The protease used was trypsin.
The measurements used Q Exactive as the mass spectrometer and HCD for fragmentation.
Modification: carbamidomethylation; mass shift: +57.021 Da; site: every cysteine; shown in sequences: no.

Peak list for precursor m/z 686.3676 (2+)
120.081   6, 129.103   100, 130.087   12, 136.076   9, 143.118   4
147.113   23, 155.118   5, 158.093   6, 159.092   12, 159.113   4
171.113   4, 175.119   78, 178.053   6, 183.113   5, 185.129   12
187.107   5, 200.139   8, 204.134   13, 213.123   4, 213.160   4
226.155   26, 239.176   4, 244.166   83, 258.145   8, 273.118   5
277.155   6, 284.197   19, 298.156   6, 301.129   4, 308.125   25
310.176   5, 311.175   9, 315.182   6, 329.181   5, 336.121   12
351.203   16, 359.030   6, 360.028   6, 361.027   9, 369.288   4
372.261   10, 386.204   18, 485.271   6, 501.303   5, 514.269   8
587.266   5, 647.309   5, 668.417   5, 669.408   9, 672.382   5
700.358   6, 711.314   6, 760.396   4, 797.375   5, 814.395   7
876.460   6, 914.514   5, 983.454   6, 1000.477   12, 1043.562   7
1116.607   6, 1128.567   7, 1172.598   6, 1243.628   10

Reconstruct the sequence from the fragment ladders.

Precursor m/z 686.3676, charge 2+, neutral mass 1370.721 Da.

y ladder, read from the C-terminal end, beginning with water plus a proton (19.018):
y1 147.113: +128.095 = K
y2 244.166: +97.053 = P
y3 372.261: +128.095 = K
y5 672.382: +300.121 = possibly H + Y, or N + W (order not shown)
y7 914.514: +242.132 = possibly E + L/I, or K + N (order not shown)
y8 1043.562: +129.048 = E
y9 1172.598: +129.036 = E
y10 1243.628: +71.030 = A
How far from the last y ion to MH+? 128.10 = K

Here is the b series, read from the N-terminus and starting from a proton (1.007):
b2 200.139: +199.132 = possibly A + K (order not shown)
b3 329.181: +129.042 = E
b5 587.266: +258.085 = tentatively E + E
b6 700.358: +113.092 = L/I
b7 814.395: +114.037 = N
b8 1000.477: +186.082 = W
b9 1128.567: +128.090 = K
Interval from the last b ion to the full peptide (MH+ less H2O): 225.15 = possibly K + P (order not shown)

Given the precursor mass, the b ion at 587.266 and the y ion at 914.514 break bonds that are 129.04 apart: E

The peptide that matches is KAEEELNWKPK, with a calculated mass of 1370.719 Da. The ladders do not distinguish L from I.

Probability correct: 99%
Fragment matches:
y1-H2O: 129.10
y1-NH3: 130.09
y1: 147.11
immonium W: 159.09
b2-NH3: 183.11
b2: 200.14
y2-H2O: 226.16
y2: 244.17
b3-H2O: 311.18
b3: 329.18
y3: 372.26
b5: 587.27
y5: 672.38
b6: 700.36
b7-NH3: 797.38
b7: 814.40
y7: 914.51
b8-NH3: 983.45
b8: 1000.48
y8: 1043.56
b9: 1128.57
y9: 1172.60
y10: 1243.63